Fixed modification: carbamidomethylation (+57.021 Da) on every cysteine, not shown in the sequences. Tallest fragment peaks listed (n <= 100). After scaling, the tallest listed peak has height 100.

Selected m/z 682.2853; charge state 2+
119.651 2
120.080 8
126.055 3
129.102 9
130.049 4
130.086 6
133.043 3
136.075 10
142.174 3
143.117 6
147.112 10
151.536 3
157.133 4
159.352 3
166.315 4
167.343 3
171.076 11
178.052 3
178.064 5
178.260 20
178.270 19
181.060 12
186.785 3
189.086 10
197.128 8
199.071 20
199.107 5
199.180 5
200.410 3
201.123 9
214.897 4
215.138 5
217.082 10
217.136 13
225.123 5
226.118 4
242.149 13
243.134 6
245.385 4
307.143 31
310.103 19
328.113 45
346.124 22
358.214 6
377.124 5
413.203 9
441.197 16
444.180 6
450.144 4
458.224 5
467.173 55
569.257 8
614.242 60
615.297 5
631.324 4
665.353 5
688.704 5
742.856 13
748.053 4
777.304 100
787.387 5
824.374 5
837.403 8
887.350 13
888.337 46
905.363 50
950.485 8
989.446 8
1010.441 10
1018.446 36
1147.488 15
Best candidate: ESELQYFCCK
Match probability: 99%
Formula: C58H86N14O20S2 | Backbone bonds with an ion: 8 of 9 | From protein: CD59 glycoprotein (CD59, A0A8I5NBS6) | Residues: 81-90
Interpreted peaks: {"imm. F": 120.08, "y(1)-H2O": 129.10, "y(1)-NH3": 130.09, "imm. C(cam)": 133.04, "imm. Y": 136.08, "y(1)": 147.11, "a(2)": 189.09, "b(2)-H2O": 199.07, "internal EL-CO": 215.14, "b(2)": 217.08, "internal EL-H2O": 225.12, "internal LQ": 242.15, "internal EL": 243.13, "y(2)": 307.14, "b(3)-H2O": 328.11, "b(3)": 346.12, "b(4)-H2O": 441.20, "y(3)-NH3": 450.14, "internal SELQ": 458.22, "y(3)": 467.17, "b(5)-H2O": 569.26, "y(4)": 614.24, "y(5)": 777.30, "y(6)-NH3": 888.34, "y(6)": 905.36, "y(7)": 1018.45, "y(8)": 1147.49}

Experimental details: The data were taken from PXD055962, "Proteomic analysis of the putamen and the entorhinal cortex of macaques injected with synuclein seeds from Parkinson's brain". Recorded for this sample: organism: Papio (baboon). The protein sample was treated with trypsin for digestion. Acquisition: HCD on Orbitrap Fusion Lumos.